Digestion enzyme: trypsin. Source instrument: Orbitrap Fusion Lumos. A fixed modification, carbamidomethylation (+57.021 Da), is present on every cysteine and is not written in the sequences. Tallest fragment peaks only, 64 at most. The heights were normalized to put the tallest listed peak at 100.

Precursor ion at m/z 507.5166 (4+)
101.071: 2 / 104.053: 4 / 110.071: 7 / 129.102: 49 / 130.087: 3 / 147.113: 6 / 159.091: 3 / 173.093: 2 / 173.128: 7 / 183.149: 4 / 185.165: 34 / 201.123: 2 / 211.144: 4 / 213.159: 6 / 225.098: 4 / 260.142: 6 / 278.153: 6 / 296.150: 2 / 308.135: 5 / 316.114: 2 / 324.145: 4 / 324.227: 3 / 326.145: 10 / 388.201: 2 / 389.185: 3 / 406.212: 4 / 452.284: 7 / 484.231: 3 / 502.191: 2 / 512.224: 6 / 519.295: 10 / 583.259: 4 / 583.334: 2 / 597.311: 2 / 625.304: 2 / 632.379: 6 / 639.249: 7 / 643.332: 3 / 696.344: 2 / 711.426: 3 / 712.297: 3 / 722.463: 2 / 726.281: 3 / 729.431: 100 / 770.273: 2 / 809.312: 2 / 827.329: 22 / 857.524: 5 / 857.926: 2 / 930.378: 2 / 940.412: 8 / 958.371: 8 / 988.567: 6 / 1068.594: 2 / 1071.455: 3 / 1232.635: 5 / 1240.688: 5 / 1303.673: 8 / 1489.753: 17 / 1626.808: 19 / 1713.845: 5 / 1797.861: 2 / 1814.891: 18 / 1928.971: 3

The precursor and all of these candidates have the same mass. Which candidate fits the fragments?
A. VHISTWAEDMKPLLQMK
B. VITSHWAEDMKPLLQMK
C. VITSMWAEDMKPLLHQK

The answer is B, VITSHWAEDMKPLLQMK.

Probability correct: 0.99
Marked peaks:
* 101.071 = Imm-Q
* 104.053 = Imm-M
* 110.071 = Imm-H
* 129.102 = y1-H2O
* 130.087 = y1-NH3
* 147.113 = y1
* 159.091 = Imm-W
* 183.149 = internal PL-CO
* 185.165 = a2
* 211.144 = internal PL
* 213.159 = b2
* 225.098 = internal SH
* 260.142 = y2-H2O
* 278.153 = y2
* 296.150 = internal HW-CO
* 308.135 = internal TSH-H2O
* 316.114 = internal AED
* 324.145 = internal HW
* 324.227 = internal PLL
* 326.145 = internal TSH
* 388.201 = y3-H2O
* 389.185 = y3-NH3
* 406.212 = y3
* 452.284 = internal PLLQ
* 502.191 = internal WAED
* 512.224 = internal TSHW
* 519.295 = y4
* 632.379 = y5
* 643.332 = y16^3+
* 729.431 = y6
* 857.524 = y7
* 988.567 = y8
* 1232.635 = y10
* 1303.673 = y11
* 1489.753 = y12
* 1626.808 = y13
* 1713.845 = y14
* 1797.861 = y15-NH3
* 1814.891 = y15